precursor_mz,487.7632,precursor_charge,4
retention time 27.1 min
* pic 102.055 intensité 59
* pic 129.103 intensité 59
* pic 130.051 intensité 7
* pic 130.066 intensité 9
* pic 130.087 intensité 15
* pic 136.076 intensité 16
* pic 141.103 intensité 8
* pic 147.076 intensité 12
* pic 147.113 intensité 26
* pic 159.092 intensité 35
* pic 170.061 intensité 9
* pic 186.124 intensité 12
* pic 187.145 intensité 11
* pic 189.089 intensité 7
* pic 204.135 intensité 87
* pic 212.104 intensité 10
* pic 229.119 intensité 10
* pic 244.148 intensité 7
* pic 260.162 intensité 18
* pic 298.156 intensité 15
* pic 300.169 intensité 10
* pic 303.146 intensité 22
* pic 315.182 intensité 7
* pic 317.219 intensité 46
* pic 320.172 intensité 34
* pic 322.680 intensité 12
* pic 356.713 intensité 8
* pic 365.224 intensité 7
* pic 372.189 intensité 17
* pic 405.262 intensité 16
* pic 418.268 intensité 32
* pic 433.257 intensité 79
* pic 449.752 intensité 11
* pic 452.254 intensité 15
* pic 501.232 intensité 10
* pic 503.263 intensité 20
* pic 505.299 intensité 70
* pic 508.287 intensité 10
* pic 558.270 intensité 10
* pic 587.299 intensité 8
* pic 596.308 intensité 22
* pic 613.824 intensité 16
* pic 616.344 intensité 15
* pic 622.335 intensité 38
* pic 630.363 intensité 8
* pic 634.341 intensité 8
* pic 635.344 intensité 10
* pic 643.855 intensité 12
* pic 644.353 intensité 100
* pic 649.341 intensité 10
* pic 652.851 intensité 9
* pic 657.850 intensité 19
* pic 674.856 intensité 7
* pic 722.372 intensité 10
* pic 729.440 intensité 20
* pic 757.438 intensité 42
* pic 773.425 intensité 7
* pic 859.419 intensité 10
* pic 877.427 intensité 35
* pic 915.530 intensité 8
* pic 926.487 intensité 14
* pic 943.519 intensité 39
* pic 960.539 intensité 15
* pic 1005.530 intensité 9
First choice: YRIPNIWKGDAESTIGK
Match confidence: firm
Not ruled out: none found
PTMs: none; Formula: C88H138N24O26; Mass error: +1.2 ppm; Backbone bonds with an ion: 13 of 16; Measured neutral mass: 1947.024 Da
Annotated peaks: {"102.055": "imm. E", "129.103": "y1-H2O", "130.087": "y1-NH3", "136.076": "imm. Y", "147.113": "y1", "159.092": "imm. W", "186.124": "y2-H2O", "189.089": "int ST", "204.135": "y2", "212.104": "int PN", "244.148": "y5-H2O++", "300.169": "int IW", "303.146": "b2-NH3", "315.182": "int WK", "317.219": "y3", "320.172": "b2", "322.680": "b5++", "372.189": "int KGDA", "405.262": "a3", "418.268": "y4", "433.257": "b3", "503.263": "y10++", "505.299": "y5", "587.299": "y11-H2O++", "596.308": "y11++", "613.824": "b10-NH3++", "622.335": "b10++", "634.341": "y6", "644.353": "b5", "649.341": "b11-NH3++", "652.851": "y12++", "657.850": "b11++", "722.372": "b12++", "729.440": "a6", "757.438": "b6", "859.419": "y9-H2O", "877.427": "y9", "926.487": "b7-NH3", "943.519": "b7", "1005.530": "y10"}

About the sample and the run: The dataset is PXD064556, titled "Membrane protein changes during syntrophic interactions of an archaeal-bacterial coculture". Species listed for the study: Nitratidesulfovibrio vulgaris str. Hildenborough and Methanococcus maripaludis S2. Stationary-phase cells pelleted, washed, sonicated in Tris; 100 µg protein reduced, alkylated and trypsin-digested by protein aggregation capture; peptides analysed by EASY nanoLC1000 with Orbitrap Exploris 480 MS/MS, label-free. Experimental condition: treatment: monoculture; material: whole cells; medium: CCMA medium, anaerobic, 37 °C; time: stationary phase. Peptides were generated by digestion with trypsin. Peptides were fragmented with HCD and the spectra were recorded on Orbitrap Exploris 480.